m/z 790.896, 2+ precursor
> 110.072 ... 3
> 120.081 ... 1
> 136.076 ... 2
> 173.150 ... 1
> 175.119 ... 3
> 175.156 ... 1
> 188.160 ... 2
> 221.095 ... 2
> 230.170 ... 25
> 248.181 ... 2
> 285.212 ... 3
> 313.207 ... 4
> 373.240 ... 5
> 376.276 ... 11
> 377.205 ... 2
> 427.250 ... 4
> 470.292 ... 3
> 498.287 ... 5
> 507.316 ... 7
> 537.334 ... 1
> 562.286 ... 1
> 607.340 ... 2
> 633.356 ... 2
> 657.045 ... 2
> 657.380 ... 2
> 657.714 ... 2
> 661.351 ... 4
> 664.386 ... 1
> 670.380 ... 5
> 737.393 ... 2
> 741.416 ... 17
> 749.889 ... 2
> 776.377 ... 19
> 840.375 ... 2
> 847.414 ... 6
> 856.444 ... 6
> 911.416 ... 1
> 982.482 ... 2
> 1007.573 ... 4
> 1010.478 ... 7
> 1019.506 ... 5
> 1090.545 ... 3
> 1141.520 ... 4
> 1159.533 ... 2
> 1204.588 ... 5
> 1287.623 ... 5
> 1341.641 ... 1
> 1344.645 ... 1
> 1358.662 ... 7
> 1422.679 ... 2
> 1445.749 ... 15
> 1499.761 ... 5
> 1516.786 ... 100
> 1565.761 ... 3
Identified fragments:
376.276 y1
507.316 y2
670.380 y3
741.416 y4
856.444 y5
1019.506 y6
1090.545 y7
1204.588 y8
377.205 b1
562.286 b3
840.375 b5
911.416 b6
427.250 b2-CH4SO
498.287 b3-CH4SO
661.351 b4-CH4SO
776.377 b5-CH4SO
847.414 b6-CH4SO
1010.478 b7-CH4SO
1141.520 b8-CH4SO
136.076 imm Y
230.170 cleaved tag
Possible identities:
#1 [TMT6plex]-M[Oxidation]NAYDAYMK[TMT6plex] (prob. 0.99)
Modifications: a TMT 6/10/11-plex tag on the N-terminus, oxidation on M1 and a TMT 6/10/11-plex tag on K9; Molecular formula: C64[13C]8H111N13[15N]2O20S2; Calculated monoisotopic mass: 1579.7780 Da; Share of listed intensity explained: 42%; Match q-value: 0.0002; Protein match: Bacilliredoxin SAV1428 (SAV1428, Q99U60); Organism: Staphylococcus aureus; Precursor neutral mass: 1579.777 Da; Stretches of unproven order: none

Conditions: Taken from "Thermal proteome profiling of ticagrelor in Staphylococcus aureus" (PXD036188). The specimen is from Staphylococcus aureus. Proteins were proteolysed with trypsin. Instrument = Q Exactive.